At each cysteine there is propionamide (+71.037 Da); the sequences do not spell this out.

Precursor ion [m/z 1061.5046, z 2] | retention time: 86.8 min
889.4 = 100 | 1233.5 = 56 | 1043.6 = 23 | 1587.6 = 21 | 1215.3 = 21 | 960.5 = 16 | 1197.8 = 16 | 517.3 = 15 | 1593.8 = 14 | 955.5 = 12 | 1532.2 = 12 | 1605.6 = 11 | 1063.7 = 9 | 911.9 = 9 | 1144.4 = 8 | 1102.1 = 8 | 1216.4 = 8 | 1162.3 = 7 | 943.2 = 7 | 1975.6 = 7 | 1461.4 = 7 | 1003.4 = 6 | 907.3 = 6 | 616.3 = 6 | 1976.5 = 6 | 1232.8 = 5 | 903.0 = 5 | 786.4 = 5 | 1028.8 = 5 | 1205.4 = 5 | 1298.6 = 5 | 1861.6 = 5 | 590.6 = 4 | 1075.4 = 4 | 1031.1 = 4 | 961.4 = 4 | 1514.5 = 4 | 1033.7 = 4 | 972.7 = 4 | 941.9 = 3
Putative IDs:
1) M[Oxidation]DKVDISDNAQDLGITENK [likely]
Neutral mass: 2120.995 Da
Labelled peaks: 889.4: y8+, 1205.4: a11+, 1215.3: b11-H2O+, 1233.5: b11+, 1461.4: b13+, 1861.6: b17+, 1975.6: b18+, 1976.5: b18+ iso1

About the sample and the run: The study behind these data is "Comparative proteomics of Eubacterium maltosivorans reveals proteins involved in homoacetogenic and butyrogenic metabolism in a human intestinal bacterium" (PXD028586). Derived from Eubacterium maltosivorans. Recorded for this sample: material: cells; time: late exponential phase. Protease: trypsin. MS/MS on LTQ Orbitrap, fragmentation by CID. Fragment tolerance: 0.5 m/z.